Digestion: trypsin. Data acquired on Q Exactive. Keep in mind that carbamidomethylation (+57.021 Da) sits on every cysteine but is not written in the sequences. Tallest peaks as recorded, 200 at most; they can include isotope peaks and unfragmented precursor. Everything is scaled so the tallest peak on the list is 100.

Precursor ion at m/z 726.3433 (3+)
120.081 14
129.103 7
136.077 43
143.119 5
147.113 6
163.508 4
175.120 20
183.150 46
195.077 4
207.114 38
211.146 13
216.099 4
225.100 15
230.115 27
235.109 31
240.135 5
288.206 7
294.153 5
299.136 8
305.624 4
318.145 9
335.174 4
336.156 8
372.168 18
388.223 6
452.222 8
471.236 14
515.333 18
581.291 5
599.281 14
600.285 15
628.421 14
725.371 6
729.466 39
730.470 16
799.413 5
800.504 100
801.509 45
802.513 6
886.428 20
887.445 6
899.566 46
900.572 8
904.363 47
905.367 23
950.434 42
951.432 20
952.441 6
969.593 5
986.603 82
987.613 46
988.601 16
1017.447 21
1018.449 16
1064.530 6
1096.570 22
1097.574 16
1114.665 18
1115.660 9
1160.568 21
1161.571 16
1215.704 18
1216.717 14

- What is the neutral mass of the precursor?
  It is 2176.008 Da, since (m/z − 1.00728) × 3 gives that value.

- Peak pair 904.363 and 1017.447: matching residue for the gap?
  Gap 113.084: leucine or isoleucine (L/I), residue mass 113.084.

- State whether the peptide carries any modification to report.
  Yes; oxidation on M18.

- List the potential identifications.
  SHFVESCGLPISTYFSAM[Oxidation]K
Confidence: 99%

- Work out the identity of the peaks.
  120.081 imm(F); 129.103 y1-H2O; 136.077 imm(Y); 147.113 y1; 225.100 b2; 294.153 y2; 372.168 b3; 388.223 y4-CH4SO; 452.222 y4; 471.236 b4; 599.281 y5; 600.285 b5; 886.428 y8-CH4SO; 904.363 b8; 905.367 b8 isotope; 950.434 y8; 951.432 y8 isotope; 952.441 y8 2nd isotope; 1017.447 b9; 1018.449 b9 isotope; 1096.570 y10-CH4SO; 1097.574 y10-CH4SO isotope; 1160.568 y10; 1161.571 y10 isotope